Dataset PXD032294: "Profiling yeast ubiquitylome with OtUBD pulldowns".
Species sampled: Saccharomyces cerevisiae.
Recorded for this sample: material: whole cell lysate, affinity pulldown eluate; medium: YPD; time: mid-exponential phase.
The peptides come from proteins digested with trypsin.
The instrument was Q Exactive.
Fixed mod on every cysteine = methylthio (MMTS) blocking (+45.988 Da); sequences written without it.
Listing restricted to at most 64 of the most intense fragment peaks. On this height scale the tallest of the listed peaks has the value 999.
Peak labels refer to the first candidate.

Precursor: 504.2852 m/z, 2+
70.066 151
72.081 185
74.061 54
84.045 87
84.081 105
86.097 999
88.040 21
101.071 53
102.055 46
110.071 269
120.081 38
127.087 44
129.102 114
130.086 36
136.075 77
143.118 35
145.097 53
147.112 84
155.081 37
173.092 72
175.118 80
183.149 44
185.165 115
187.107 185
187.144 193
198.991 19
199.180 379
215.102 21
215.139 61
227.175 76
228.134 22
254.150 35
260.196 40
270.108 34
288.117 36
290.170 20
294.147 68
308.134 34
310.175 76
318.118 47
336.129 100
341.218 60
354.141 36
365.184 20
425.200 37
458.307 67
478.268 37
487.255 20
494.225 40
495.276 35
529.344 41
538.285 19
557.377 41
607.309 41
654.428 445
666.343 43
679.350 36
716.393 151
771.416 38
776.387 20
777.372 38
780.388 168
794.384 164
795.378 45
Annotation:
| m/z | ion |
|---|---|
| 70.07 | Imm-P |
| 72.08 | Imm-V |
| 84.05 | Imm-E-H2O |
| 86.10 | Imm-L/I |
| 102.06 | a1 |
| 110.07 | Imm-H |
| 175.12 | y1 |
| 199.18 | int. IL-CO |
| 227.18 | int. IL |
| 254.15 | int. PVG |
| 336.13 | b3-H2O |
| 354.14 | b3 |
| 458.31 | y4 |
| 495.28 | parent-H2O²⁺ |
| 557.38 | y5 |
| 654.43 | y6 |
Match: ESHPVGILR
Est. probability: 75%
Competing matches: IINSTALM(ox)K at M+1 (prob. 5%)
Measured neutral mass: 1006.556 Da